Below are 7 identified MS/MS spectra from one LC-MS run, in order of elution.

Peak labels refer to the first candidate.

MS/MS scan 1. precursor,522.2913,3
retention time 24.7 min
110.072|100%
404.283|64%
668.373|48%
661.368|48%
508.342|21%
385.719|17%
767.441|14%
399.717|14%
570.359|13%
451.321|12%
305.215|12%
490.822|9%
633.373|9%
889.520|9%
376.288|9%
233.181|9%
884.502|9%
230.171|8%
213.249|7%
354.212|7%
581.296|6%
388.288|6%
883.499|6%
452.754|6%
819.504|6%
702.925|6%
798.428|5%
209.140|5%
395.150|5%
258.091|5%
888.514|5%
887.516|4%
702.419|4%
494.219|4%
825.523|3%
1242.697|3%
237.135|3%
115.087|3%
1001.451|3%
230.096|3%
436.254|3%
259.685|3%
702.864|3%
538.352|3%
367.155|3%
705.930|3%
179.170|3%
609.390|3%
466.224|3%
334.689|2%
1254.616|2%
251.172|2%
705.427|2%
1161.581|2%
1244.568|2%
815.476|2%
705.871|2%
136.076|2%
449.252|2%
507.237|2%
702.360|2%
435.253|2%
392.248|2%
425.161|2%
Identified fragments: 110.072: imm(H) | 209.140: HV-CO internal | 230.096: PC(+57.02)-CO internal | 237.135: HV internal | 258.091: PC(+57.02) internal | 305.215: cleaved tag | 334.689: y3++ | 376.288: a1 | 395.150: PC(+57.02)H internal | 399.717: b4++ | 404.283: b1 | 449.252: b5++ | 451.321: y1 | 452.754: y5++ | 494.219: PC(+57.02)HV internal | 508.342: y2 | 581.296: y7++ | 633.373: a3 | 661.368: b3 | 668.373: y3 | 767.441: y4 | 798.428: b4 | 1161.581: y7
Candidate: (+304.21)-VPC(+57.02)HVC(+57.02)GK(+304.21)
Confidence: 0.99
Runners-up: -
Mods: a TMTpro tag on the N-terminus, carbamidomethylation on C3, carbamidomethylation on C6 and a TMTpro tag on K8; From protein: Myc-associated zinc finger protein (MAZ, P56270); Protein positions: 392-399; Taxon: Homo sapiens

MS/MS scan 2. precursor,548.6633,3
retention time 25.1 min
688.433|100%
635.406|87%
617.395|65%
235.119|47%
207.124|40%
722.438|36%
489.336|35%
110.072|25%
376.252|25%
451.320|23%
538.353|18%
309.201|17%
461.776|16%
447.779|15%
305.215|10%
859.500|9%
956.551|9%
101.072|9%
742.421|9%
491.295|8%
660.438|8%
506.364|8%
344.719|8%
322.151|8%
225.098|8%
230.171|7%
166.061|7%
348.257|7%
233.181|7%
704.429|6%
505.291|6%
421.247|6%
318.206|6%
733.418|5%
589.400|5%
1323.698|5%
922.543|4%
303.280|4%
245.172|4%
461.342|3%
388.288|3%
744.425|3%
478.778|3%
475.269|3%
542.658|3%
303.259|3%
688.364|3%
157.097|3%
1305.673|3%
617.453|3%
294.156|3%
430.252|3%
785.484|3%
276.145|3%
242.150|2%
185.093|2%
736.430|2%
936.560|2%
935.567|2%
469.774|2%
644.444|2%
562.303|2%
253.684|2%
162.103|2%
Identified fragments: 101.072: imm(Q) | 110.072: imm(H) | 157.097: SP-CO internal | 185.093: SP internal | 207.124: PH-CO internal | 225.098: HS internal | 235.119: PH internal | 242.150: LQ internal | 305.215: cleaved tag | 309.201: y3-H2O++ | 318.206: y3++ | 322.151: PHS internal | 348.257: a1 | 376.252: b1 | 421.247: y5-H2O++ | 430.252: y5++ | 451.320: y1 | 461.342: a2 | 461.776: b6++ | 469.774: y6-H2O++ | 478.778: y6++ | 489.336: b2 | 505.291: b7++ | 538.353: y2 | 542.658: p-H2O+++ | 589.400: a3 | 617.395: b3 | 635.406: y3 | 660.438: a4 | 688.433: b4 | 704.429: y4-H2O | 722.438: y4 | 785.484: b5 | 859.500: y5 | 922.543: b6 | 956.551: y6
Candidate: (+304.21)-ALQAPHSPSK(+304.21)
Confidence: 0.99
Runners-up: -
Mods: a TMTpro tag on the N-terminus and a TMTpro tag on K10; From protein: Pre-B-cell leukemia transcription factor-interacting protein 1 (PBXIP1, Q96AQ6); Protein positions: 37-46; Taxon: Homo sapiens

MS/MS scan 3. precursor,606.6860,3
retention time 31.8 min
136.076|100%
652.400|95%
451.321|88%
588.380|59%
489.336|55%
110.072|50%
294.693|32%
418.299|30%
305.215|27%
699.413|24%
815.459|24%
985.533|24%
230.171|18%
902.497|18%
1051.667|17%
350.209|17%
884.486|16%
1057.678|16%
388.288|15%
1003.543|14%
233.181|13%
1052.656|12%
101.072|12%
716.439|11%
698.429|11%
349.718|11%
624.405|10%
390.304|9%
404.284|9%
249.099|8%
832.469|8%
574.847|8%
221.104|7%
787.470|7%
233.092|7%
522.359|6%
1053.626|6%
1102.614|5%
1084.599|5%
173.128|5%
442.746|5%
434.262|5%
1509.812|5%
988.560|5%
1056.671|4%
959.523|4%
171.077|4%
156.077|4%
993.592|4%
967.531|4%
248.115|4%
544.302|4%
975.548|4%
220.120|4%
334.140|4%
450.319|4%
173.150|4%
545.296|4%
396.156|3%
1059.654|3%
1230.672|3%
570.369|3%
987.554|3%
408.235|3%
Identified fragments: 101.072: imm(Q) | 110.072: imm(H) | 136.076: imm(Y) | 294.693: y2++ | 305.215: cleaved tag | 350.209: y3-NH3++ | 390.304: a1 | 418.299: b1 | 451.321: y1 | 489.336: b2 | 570.369: y2-H2O | 588.380: y2 | 624.405: a3 | 652.400: b3 | 698.429: y3-H2O | 699.413: y3-NH3 | 716.439: y3 | 787.470: a4 | 815.459: b4 | 884.486: b5-H2O | 902.497: b5 | 975.548: a6 | 985.533: b6-H2O | 1003.543: b6 | 1084.599: b7-H2O | 1102.614: b7 | 1230.672: b8
Candidate: (+304.21)-LAYYSTVQHK(+304.21)
Confidence: 0.99
Runners-up: -
Mods: a TMTpro tag on the N-terminus and a TMTpro tag on K10; From protein: 4'-phosphopantetheine phosphatase (PANK4, Q9NVE7); Protein positions: 48-57; Taxon: Homo sapiens

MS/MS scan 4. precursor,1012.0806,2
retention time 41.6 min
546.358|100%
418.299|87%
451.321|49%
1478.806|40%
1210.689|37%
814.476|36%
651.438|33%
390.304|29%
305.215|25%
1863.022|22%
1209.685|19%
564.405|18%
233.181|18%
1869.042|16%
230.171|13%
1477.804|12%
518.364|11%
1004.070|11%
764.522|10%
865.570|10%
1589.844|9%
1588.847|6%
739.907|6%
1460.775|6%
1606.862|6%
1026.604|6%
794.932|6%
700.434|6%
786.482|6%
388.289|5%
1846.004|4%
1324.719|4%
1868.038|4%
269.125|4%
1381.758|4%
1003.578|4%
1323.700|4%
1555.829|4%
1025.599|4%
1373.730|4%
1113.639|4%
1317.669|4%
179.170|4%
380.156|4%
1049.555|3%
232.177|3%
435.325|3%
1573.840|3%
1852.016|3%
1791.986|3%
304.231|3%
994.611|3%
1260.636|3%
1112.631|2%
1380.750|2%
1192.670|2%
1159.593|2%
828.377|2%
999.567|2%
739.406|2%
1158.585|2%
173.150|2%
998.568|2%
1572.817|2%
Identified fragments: 269.125: PGN internal | 305.215: cleaved tag | 390.304: a1 | 418.299: b1 | 451.321: y1 | 518.364: a2 | 546.358: b2 | 564.405: y2 | 651.438: y3 | 700.434: b4 | 739.406: y11++ | 764.522: y4 | 786.482: a5 | 814.476: b5 | 865.570: y5 | 998.568: b7 | 999.567: b7 isotope | 1025.599: y6 | 1112.631: y7 | 1158.585: b8 | 1159.593: b8 isotope | 1192.670: y8-NH3 | 1209.685: y8 | 1380.750: y10 | 1381.758: y10 isotope | 1460.775: y11-NH3 | 1477.804: y11 | 1588.847: y12-NH3 | 1589.844: y12-NH3 isotope
Candidate: (+304.21)-IQPGNPSC(+57.02)TLSLK(+304.21)
Confidence: 0.99
Runners-up: -
Mods: a TMTpro tag on the N-terminus, carbamidomethylation on C8 and a TMTpro tag on K13

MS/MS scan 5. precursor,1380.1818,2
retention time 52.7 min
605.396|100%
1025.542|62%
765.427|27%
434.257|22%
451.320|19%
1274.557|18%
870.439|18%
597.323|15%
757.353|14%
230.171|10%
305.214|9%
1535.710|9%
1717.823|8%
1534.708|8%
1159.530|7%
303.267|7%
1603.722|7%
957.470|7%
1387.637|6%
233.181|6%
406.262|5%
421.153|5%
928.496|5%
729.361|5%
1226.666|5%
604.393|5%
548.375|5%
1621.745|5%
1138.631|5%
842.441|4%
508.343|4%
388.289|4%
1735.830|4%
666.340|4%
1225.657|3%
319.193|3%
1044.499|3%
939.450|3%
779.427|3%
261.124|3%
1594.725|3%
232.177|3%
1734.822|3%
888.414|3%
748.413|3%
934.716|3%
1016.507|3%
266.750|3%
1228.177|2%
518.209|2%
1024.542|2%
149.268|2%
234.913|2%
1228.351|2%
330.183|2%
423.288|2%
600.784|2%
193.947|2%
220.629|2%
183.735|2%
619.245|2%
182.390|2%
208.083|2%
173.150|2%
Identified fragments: 261.124: PY internal | 305.214: cleaved tag | 406.262: a1 | 421.153: PYC(+57.02) internal | 434.257: b1 | 451.320: y1 | 508.343: y2 | 518.209: PYC(+57.02)P internal | 597.323: b2 | 605.396: y3 | 729.361: a3 | 757.353: b3 | 765.427: y4 | 842.441: a4 | 870.439: b4 | 928.496: y5 | 939.450: b5-H2O | 957.470: b5 | 1016.507: a6 | 1025.542: y6 | 1044.499: b6 | 1138.631: y7 | 1159.530: b7 | 1225.657: y8 | 1226.666: y8 isotope | 1274.557: b8 | 1387.637: b9 | 1534.708: b10 | 1535.710: b10 isotope | 1603.722: b11-H2O | 1621.745: b11 | 1734.822: b12 | 1735.830: b12 isotope
Candidate: (+304.21)-EYC(+57.02)ISSDDLFSLPYC(+57.02)PGK(+304.21)
Confidence: 0.99
Runners-up: -
Mods: a TMTpro tag on the N-terminus, carbamidomethylation on C3, carbamidomethylation on C15 and a TMTpro tag on K18; From protein: Thioredoxin reductase 1, cytoplasmic (TXNRD1, Q16881); Protein positions: 325-342; Taxon: Homo sapiens

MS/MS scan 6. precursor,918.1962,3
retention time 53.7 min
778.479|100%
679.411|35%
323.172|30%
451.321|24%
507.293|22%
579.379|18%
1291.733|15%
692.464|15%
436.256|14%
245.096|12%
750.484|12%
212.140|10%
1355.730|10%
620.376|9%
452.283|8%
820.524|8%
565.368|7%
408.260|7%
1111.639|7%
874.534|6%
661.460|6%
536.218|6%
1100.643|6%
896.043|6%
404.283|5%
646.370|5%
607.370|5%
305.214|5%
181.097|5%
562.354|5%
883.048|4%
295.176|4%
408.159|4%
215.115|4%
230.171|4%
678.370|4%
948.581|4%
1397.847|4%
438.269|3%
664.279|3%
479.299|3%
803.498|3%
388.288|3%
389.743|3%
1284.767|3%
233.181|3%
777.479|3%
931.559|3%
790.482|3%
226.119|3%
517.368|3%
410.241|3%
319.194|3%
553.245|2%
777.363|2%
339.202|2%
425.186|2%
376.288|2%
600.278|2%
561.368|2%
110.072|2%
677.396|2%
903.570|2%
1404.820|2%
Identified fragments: 226.119: PQ internal | 245.096: PM(+15.99) internal | 305.214: cleaved tag | 323.172: PPQ internal | 339.202: PQI internal | 408.159: PM(+15.99)Y internal | 410.241: PQIA internal | 436.256: PPQI internal | 451.321: y1 | 452.283: b1 | 507.293: PPQIA internal | 536.218: PM(+15.99)YQ internal | 561.368: y2-H2O | 562.354: y2-NH3 | 565.368: b2 | 579.379: y2 | 620.376: PPQIAL internal | 646.370: y8-CH4SO++ | 664.279: PM(+15.99)YQQ internal | 678.370: y8++ | 679.411: b3 | 692.464: y3 | 750.484: a4 | 777.363: PM(+15.99)YQQL internal | 778.479: b4 | 803.498: y4-NH3 | 820.524: y4 | 931.559: y5-NH3 | 948.581: y5 | 1100.643: b7 | 1111.639: y6 | 1284.767: b9 | 1291.733: y8-CH4SO | 1355.730: y8 | 1397.847: b10 | 1404.820: y9-CH4SO
Candidate: (+304.21)-FINVPPQIALPM(+15.99)YQQLQK(+304.21)
Confidence: 0.99
Runners-up: -
Mods: a TMTpro tag on the N-terminus, oxidation on M12 and a TMTpro tag on K18; From protein: BRCA2 and CDKN1A-interacting protein (BCCIP, Q9P287); Protein positions: 184-201; Taxon: Homo sapiens

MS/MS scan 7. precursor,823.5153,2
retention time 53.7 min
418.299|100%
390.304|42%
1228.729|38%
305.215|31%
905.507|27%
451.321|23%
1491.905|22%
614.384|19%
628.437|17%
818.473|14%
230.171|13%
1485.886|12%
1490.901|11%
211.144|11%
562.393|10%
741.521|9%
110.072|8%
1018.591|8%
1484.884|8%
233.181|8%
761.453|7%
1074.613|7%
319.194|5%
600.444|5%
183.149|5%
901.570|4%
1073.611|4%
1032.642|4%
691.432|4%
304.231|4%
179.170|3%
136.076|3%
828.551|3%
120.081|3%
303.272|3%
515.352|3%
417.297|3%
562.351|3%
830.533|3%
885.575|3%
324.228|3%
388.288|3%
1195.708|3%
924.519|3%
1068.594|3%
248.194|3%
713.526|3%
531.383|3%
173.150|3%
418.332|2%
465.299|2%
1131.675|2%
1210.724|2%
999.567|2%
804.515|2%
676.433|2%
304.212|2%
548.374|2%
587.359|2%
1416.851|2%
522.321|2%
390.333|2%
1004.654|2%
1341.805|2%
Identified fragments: 120.081: imm(F) | 136.076: imm(Y) | 183.149: PL-CO internal | 211.144: PL internal | 305.215: cleaved tag | 324.228: PLI internal | 390.304: a1 | 418.299: b1 | 451.321: y1 | 515.352: b2 | 600.444: a3 | 614.384: y2 | 628.437: b3 | 713.526: a4 | 741.521: b4 | 761.453: y3 | 818.473: y4 | 828.551: b5 | 885.575: b6 | 905.507: y5 | 1004.654: a7 | 1018.591: y6 | 1032.642: b7 | 1131.675: y7 | 1195.708: b8 | 1210.724: y8-H2O | 1228.729: y8
Candidate: (+304.21)-LPLISGFYK(+304.21)
Confidence: 0.99
Runners-up: -
Mods: a TMTpro tag on the N-terminus and a TMTpro tag on K9; From protein: DNA-dependent protein kinase catalytic subunit (PRKDC, P78527); Protein positions: 660-668; Taxon: Homo sapiens

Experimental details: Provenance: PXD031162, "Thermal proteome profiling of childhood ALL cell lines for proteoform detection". The analysed material came from Homo sapiens. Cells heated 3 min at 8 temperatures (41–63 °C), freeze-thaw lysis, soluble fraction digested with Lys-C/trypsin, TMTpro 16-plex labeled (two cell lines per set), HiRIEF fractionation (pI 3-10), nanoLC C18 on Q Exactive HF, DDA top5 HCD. Experimental condition: material: cells; health: childhood B cell precursor acute lymphoblastic leukemia; extract: soluble protein after heat treatment; fraction: 57. The digesting enzyme was trypsin. Data were collected with HCD fragmentation on Q Exactive HF.